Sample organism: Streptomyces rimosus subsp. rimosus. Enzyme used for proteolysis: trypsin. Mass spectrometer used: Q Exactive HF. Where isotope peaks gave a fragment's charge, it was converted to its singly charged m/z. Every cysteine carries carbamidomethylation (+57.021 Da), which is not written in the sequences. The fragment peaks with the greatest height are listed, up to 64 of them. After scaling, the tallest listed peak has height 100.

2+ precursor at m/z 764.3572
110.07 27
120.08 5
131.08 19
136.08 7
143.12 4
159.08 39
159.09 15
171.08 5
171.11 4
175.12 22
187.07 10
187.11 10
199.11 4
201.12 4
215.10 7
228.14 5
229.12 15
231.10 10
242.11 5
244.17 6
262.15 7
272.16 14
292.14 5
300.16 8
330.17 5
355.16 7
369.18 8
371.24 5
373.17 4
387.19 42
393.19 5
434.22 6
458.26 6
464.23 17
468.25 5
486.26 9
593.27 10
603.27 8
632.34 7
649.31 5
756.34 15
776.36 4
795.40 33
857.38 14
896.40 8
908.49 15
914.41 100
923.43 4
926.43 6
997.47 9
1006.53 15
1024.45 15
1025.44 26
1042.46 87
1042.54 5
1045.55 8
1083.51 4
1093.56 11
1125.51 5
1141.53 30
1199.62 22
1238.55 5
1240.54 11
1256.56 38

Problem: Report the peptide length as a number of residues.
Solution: The peptide is 14 residues long.

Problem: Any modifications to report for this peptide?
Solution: No, there is none to report.

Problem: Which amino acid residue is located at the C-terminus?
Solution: Arginine, written R.

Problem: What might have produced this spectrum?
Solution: SALDVQGTYEAMSR (99%)

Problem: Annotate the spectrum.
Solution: 914.41: y8; 1042.46: y9; 387.19: b4; 159.08: b2; 1256.56: y11; 1141.53: y10; 1025.44: y9-NH3; 175.12: y1; 131.08: a2; 464.23: y4; 1024.45: y9-H2O; 229.12: int(LD); 756.34: y6; 857.38: y7; 272.16: b3; 593.27: y5; 187.11: int(DV-CO); 486.26: b5; 300.16: int(ALD); 896.40: y8-H2O; 369.18: b4-H2O; 215.10: int(DV); 262.15: y2; 136.08: imm Y; 458.26: a5; 244.17: a3; 228.14: int(VQ); 1238.55: y11-H2O; 393.19: y3; 468.25: b5-H2O; 201.12: int(LD-CO)

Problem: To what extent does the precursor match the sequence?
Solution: Calculated m/z 764.3590 implies an error of -2.4 ppm.

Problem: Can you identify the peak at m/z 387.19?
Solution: The peak at m/z 387.19 is assigned to b4, which represents the first 4 residues (SALD), charge 1+.